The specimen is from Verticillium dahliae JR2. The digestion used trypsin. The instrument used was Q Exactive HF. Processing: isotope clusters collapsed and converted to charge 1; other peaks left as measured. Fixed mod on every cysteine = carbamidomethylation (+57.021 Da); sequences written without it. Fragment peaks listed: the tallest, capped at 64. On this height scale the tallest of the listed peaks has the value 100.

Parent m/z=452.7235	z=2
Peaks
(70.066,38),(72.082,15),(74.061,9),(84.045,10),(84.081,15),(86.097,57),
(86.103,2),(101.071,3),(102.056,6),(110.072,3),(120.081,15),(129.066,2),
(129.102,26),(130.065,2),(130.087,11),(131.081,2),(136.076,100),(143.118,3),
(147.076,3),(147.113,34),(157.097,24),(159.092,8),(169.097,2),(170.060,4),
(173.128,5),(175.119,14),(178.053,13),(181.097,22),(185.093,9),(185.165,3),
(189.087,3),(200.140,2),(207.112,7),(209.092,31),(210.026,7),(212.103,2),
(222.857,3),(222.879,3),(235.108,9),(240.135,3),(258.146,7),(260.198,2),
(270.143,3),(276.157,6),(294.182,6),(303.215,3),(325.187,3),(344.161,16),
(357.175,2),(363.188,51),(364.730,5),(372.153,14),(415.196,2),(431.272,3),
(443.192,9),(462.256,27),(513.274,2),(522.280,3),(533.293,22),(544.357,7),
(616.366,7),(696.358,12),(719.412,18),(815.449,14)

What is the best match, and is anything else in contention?
(-17.03)-QPYAVSEK
Probability: 99%
Also possible: none

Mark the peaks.
imm. P: 70.066
imm. V: 72.082
a1: 84.045
imm. K-NH3: 84.081
imm. Q: 101.071
imm. E: 102.056
y1-H2O: 129.102
y1-NH3: 130.087
imm. Y: 136.076
y1: 147.113
a2: 181.097
internal YA-CO: 207.112
b2: 209.092
internal YA: 235.108
y2-H2O: 258.146
y2: 276.157
a3: 344.161
y3: 363.188
b3: 372.153
a4: 415.196
b4: 443.192
y4: 462.256
y5: 533.293
y6: 696.358

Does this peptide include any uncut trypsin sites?
There are none.

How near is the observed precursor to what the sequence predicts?
The error is -1.5 ppm, given a calculated m/z of 452.7242.